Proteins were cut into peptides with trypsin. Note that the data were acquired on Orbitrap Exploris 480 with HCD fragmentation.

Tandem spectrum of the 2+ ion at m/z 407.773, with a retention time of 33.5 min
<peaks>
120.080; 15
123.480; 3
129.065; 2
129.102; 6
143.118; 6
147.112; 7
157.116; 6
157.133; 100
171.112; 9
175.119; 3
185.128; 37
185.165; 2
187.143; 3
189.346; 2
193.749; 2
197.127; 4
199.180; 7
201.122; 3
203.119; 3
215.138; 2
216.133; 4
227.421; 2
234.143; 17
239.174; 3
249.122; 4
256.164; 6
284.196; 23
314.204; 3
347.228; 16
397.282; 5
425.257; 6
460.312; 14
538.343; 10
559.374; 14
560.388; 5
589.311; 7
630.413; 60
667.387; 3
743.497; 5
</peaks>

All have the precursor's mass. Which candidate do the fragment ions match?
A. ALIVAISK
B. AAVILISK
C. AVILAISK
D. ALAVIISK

Choice D, ALAVIISK. Ion matches (b and y): 7 for A, 5 for B, 7 for C and 9 for D.

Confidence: 99%
Fragment matches:
| m/z | ion |
|---|---|
| 129.102 | y1-H2O |
| 143.118 | int(AV-CO) |
| 147.112 | y1 |
| 157.133 | a2 |
| 171.112 | int(AV) |
| 185.128 | b2 |
| 201.122 | int(IS) |
| 216.133 | y2-H2O |
| 234.143 | y2 |
| 256.164 | b3 |
| 284.196 | int(LAV) |
| 314.204 | int(IIS) |
| 347.228 | y3 |
| 460.312 | y4 |
| 559.374 | y5 |
| 630.413 | y6 |
| 743.497 | y7 |